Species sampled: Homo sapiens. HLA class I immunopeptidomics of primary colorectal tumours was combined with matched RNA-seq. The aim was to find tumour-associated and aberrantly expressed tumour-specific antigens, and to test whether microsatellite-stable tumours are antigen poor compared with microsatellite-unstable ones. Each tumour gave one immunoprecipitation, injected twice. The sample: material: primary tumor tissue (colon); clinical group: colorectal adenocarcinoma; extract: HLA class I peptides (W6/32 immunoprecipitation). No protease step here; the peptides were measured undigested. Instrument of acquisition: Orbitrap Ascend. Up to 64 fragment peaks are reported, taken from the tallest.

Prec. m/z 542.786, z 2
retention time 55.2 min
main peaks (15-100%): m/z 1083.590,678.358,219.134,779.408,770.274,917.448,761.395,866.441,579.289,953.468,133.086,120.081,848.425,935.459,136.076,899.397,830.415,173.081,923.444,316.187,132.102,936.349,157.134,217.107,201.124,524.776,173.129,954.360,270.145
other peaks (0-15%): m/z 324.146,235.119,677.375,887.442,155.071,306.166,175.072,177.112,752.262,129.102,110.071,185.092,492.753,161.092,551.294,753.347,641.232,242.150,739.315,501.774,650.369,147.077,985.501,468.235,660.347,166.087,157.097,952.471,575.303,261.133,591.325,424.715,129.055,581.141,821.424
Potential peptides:
* SPSHGLVTSSL 0.75
* YTRSVATSSI 0.20
The evidence is split between these peptides.
Observed mass: 1083.557 Da
Explained peaks for the first candidate:
y1 +L: 132.102
y2 +S: 219.134
y3 +S: 306.166
b2 +SP: 185.092
b6: 579.289
b7 +V: 678.358
b8 +T: 779.408
b9 +S: 866.441
b10 +S: 953.468
y2-H2O: 201.124
b7-H2O: 660.347
b8-H2O: 761.395
b9-H2O: 848.425
b9-H2O^2+: 424.715
b10-H2O: 935.459
b10-H2O^2+: 468.235
a2: 157.097
a6: 551.294
int(SS-CO): 147.077
int(SS): 175.072
int(PSHGLV): 591.325
Imm-H: 110.071
Likely interfering peptide: WHSDDEPSL (2+), giving y3 316.187, b2 324.146, b5 641.232, b6 770.274, b8 954.360